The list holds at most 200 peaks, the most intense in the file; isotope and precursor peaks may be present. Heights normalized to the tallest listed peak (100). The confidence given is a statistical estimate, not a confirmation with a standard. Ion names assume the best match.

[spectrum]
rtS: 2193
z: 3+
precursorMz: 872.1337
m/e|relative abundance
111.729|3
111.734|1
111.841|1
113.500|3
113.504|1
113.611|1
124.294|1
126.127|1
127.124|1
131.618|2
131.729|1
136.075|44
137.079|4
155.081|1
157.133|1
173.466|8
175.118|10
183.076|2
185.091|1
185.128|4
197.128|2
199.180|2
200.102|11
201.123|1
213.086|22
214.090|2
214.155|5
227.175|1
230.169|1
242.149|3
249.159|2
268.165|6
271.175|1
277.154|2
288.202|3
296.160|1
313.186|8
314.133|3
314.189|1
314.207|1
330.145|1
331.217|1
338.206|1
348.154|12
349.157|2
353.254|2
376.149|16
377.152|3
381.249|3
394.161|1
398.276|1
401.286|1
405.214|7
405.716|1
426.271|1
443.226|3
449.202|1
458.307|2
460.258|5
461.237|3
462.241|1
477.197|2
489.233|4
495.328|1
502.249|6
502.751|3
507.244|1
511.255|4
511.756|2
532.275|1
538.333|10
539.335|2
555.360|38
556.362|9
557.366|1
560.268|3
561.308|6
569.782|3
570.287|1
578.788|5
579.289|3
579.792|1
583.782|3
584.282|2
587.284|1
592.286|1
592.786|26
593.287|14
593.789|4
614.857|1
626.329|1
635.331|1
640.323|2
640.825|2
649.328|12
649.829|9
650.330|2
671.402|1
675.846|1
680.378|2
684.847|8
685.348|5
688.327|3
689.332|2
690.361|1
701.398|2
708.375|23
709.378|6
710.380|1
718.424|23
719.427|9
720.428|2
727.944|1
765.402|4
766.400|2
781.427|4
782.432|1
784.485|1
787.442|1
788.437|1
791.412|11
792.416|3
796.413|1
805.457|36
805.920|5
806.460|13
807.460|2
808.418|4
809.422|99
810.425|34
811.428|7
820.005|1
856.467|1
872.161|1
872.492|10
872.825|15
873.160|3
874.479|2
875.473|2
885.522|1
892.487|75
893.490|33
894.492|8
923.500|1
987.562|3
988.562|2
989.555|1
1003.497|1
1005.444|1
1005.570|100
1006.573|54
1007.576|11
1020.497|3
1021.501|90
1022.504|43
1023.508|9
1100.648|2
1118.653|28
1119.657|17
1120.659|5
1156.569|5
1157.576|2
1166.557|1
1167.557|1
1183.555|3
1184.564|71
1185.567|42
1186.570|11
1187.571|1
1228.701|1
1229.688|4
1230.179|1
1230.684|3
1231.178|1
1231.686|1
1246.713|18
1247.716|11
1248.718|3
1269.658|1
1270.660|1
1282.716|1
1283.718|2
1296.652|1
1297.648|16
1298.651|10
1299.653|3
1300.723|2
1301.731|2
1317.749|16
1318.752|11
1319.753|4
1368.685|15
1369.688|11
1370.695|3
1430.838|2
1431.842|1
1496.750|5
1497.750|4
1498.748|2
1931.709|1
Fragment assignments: tag reporter 126.127, tag reporter 127.124, Imm-Y 136.075, Imm-Y isotope 137.079, PG internal 155.081, IA-CO internal 157.133, y1 175.118, PD-CO internal 185.091, IA internal 185.128, II-CO internal 199.180, AQ internal 200.102, IS internal 201.123, PD internal 213.086, PD internal isotope 214.090, QI-CO internal 214.155, II internal 227.175, whole tag 230.169, QI internal 242.149, YI-CO internal 249.159, PGL internal 268.165, y2-NH3 271.175, YI internal 277.154, y2 288.202, IAQ internal 313.186, TPD internal 314.133, IAQ internal isotope 314.189, IIS internal 314.207, SYP-H2O internal 330.145, b1 331.217, SYP internal 348.154, SYP internal isotope 349.157, PDY internal 376.149, PDY internal isotope 377.152, PGLI internal 381.249, y3 401.286, IAQI internal 426.271, y4 458.307, b2 460.258, TPDY internal 477.197, PDYI internal 489.233, y5-NH3 538.333, y5-NH3 isotope 539.335, y5 555.360, y5 isotope 556.362, y5 2nd isotope 557.366, PDYIA internal 560.268, b3 561.308, y11-H2O++ 614.857, a4 680.378, PDYIAQ internal 688.327, PDYIAQ internal isotope 689.332, b4-H2O 690.361, y6-NH3 701.398, b4 708.375, b4 isotope 709.378, b4 2nd isotope 710.380, y6 718.424, y6 isotope 719.427, y6 2nd isotope 720.428, a5 781.427, a5 isotope 782.432, y7-H2O 787.442, b5-H2O 791.412, b5-H2O isotope 792.416, y7 805.457, y7 isotope 806.460, y7 2nd isotope 807.460, b5 809.422, b5 isotope 810.425, b5 2nd isotope 811.428, y8-H2O 874.479, y8 892.487, y8 isotope 893.490, y8 2nd isotope 894.492, y9-H2O 987.562, y9-H2O isotope 988.562, b7-H2O 1003.497, y9 1005.570, y9 isotope 1006.573, y9 2nd isotope 1007.576, b7 1021.501, b7 isotope 1022.504, b7 2nd isotope 1023.508, y10-H2O 1100.648, y10 1118.653, y10 isotope 1119.657, y10 2nd isotope 1120.659, a8 1156.569, a8 isotope 1157.576, b8-H2O 1166.557, b8-H2O isotope 1167.557, b8 1184.564, b8 isotope 1185.567, b8 2nd isotope 1186.570, b8 3rd isotope 1187.571, y11-H2O 1228.701, y11-NH3 1229.688, y11-NH3 isotope 1230.684, y11-NH3 2nd isotope 1231.686, y11 1246.713, y11 isotope 1247.716, y11 2nd isotope 1248.718, a9 1269.658, a9 isotope 1270.660, b9 1297.648, b9 isotope 1298.651, b9 2nd isotope 1299.653, y12-NH3 1300.723, y12-NH3 isotope 1301.731, y12 1317.749, y12 isotope 1318.752, y12 2nd isotope 1319.753, b10 1368.685, b10 isotope 1369.688, b10 2nd isotope 1370.695, y13 1430.838, y13 isotope 1431.842, b11 1496.750, b11 isotope 1497.750, b11 2nd isotope 1498.748
Best hit: (+229.16)-TETFTPDYIAQIISSYPGLIR
Probability correct: 99%
Modified residues: a TMT 6/10/11-plex tag on the N-terminus
Chemical formula: C118[13C]4H189N26[15N]O36
Calculated mass: 2613.3893 Da
Precursor error: -3.8 ppm
Matched intensity: 84%
Bond coverage: 19 of 20
Neutral mass: 2613.379 Da
Order not shown by the fragments: P6-D7

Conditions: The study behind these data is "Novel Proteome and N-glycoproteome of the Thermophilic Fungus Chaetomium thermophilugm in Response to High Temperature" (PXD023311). The analysed material came from Thermochaetoides thermophila. Conditions of this sample: strain: CGMCC 3.17990; material: mycelium; medium: CCM medium; time: 3 days growth; temperature: 30, 50 and 55 °C mixed in one TMT set; fraction: 5. Protease: trypsin. Fragmentation: HCD; instrument: Q Exactive Plus.